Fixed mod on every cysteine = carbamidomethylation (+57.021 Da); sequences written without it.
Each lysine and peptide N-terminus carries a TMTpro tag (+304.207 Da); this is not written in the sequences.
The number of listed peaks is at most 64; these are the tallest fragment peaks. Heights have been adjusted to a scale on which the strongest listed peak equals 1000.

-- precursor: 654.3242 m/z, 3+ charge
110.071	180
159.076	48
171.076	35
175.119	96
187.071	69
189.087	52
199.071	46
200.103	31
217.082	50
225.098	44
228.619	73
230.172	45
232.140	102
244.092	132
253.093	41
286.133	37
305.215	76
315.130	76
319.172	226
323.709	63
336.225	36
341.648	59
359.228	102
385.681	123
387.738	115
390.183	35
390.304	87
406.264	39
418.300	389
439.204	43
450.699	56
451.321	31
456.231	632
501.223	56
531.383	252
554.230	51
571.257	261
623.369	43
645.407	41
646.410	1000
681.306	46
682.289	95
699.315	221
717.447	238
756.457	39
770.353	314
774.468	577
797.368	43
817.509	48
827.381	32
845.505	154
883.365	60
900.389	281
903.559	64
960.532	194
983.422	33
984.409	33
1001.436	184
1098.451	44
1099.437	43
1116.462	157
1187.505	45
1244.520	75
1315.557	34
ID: no reliable match
Measured neutral mass: 1959.951 Da

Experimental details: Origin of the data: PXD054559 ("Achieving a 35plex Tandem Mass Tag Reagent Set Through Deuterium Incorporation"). Sample organism: Homo sapiens. Conditions of this sample: material: cells. The proteins had been digested by trypsin. The spectra were recorded with HCD fragmentation.